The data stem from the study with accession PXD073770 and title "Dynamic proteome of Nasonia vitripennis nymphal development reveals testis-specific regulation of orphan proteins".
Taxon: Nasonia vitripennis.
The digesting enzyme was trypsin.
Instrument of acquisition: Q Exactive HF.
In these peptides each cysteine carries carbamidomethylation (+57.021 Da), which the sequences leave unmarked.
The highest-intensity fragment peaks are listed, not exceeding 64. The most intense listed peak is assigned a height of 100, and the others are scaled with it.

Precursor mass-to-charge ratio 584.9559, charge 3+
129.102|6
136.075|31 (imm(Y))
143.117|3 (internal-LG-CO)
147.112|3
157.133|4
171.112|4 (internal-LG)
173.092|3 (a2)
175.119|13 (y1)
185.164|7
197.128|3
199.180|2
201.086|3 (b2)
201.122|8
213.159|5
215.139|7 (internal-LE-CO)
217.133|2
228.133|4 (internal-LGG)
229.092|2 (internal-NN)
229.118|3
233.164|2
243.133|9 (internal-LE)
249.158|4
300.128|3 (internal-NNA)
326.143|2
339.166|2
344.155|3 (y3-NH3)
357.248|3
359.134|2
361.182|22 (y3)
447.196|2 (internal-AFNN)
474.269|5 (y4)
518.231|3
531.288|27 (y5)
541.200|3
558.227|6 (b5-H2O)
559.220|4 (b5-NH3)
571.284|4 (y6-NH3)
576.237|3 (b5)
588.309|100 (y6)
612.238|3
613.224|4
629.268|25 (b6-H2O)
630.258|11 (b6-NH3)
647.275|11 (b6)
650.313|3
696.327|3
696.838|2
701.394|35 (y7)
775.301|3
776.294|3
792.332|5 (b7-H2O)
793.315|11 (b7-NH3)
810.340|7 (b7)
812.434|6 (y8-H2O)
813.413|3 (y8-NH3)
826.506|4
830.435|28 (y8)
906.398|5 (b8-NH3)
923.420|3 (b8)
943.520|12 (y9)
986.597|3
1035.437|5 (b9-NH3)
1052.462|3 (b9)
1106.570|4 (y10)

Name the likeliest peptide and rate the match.
EAFNNAYLELGGLGER
Match probability: 99%
Not ruled out: none

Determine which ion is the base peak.
For m/z 588.309, the assignment is y6: the last 6 residues (GGLGER), charge 1+.